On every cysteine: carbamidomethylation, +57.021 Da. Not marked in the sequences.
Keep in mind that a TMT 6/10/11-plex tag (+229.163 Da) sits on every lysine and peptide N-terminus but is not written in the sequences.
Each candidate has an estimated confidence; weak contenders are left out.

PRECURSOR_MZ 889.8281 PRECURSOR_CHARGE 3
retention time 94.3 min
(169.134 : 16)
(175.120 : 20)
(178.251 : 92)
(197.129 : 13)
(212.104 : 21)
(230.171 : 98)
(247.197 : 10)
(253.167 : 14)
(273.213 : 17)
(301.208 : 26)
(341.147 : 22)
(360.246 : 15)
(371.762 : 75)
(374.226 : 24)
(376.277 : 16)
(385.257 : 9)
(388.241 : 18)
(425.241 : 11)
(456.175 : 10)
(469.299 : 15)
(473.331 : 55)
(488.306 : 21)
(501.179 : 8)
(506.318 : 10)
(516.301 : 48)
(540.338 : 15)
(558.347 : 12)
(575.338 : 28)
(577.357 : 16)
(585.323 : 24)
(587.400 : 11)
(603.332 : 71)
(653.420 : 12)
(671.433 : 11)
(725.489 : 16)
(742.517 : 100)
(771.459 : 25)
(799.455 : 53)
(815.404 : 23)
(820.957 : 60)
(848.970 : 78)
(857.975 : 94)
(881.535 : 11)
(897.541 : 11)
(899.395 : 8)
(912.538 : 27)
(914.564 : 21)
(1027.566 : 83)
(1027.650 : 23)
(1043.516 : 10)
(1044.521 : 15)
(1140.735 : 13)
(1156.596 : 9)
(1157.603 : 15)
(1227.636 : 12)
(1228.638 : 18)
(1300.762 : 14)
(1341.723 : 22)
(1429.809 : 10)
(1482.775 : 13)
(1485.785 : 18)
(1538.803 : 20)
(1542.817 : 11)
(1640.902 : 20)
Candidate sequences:
1. ASQSPVIDPNECLLGDIRPK, 0.99
Calculated monoisotopic mass: 2666.4467 Da | Explained intensity: 63% | Cleavages seen: 15 of 19 | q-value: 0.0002 | From protein: Zinc-finger domain-containing protein (Dhaf_1113, B8FZU9) | Position in protein: 128-147 | Taxon: Desulfitobacterium hafniense | Residues the ladder does not order: P5-V6, P9-N10, G15-D16, I17-R18
Fragment matches: {"int PV-28": 169.134, "int PV": 197.129, "int PN": 212.104, "whole tag": 230.171, "a1": 273.213, "b1": 301.208, "int PNE": 341.147, "a2": 360.246, "y4^2": 371.762, "y1": 376.277, "b2": 388.241, "int PVID": 425.241, "int DPNE": 456.175, "y2": 473.331, "a3": 488.306, "int PNEC": 501.179, "b3": 516.301, "a4": 575.338, "b4-18": 585.323, "b4": 603.332, "y4-17": 725.489, "y4": 742.517, "a6": 771.459, "b6": 799.455, "y12^2": 820.957, "y6-17": 897.541, "b7": 912.538, "y6": 914.564, "b8": 1027.566, "y7": 1027.650, "y8": 1140.735, "y9": 1300.762, "y10": 1429.809, "y12": 1640.902}

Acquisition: The biological material was derived from Desulfitobacterium hafniense DCB-2. Recorded for this sample: strain: DCB-2; material: cells; extract: OFF-Gel peptide fraction; fraction: 02. Peptides were generated by digestion with trypsin. The peptide ions were fragmented by HCD; the mass spectrometer was Orbitrap Fusion Lumos.